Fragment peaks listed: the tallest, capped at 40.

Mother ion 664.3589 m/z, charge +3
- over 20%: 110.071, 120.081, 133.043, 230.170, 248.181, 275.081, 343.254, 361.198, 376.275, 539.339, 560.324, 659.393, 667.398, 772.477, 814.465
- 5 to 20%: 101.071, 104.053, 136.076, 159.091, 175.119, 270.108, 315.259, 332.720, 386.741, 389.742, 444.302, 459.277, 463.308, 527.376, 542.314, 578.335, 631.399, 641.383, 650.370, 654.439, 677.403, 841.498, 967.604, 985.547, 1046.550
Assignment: [TMT6plex]-AASTVLC[Carbamidomethyl]NMFQYK[TMT6plex]
Confidence: fairly confident
Mods: a TMT 6/10/11-plex tag on the N-terminus, carbamidomethylation on C7 and a TMT 6/10/11-plex tag on K13
Calculated monoisotopic mass: 1990.0422 Da
Mass error: +6.4 ppm
Matched intensity: 66%
Bond coverage: 9 of 12
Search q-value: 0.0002
Species: Oreochromis niloticus
Neutral mass: 1990.055 Da
Residues the ladder does not order: A1-S3, C7-N8
Fragment ions:
101.071,Q immonium
104.053,M immonium
120.081,F immonium
133.043,C(cam) immonium
136.076,Y immonium
230.170,cleaved tag
275.081,int C[Carbamidomethyl]N
376.275,y1
459.277,b3
539.339,y2
542.314,b4-H2O
560.324,b4
631.399,a5
641.383,b5-H2O
650.370,y3-NH3
659.393,b5
667.398,y3
772.477,b6
814.465,y4
1046.550,b8

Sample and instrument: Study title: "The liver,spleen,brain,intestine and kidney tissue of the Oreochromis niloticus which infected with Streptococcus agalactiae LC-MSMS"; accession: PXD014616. The biological source of the sample is Oreochromis niloticus niloticus. Conditions of this sample: fraction: 10. The digest was prepared with trypsin. These are HCD spectra acquired on Q Exactive.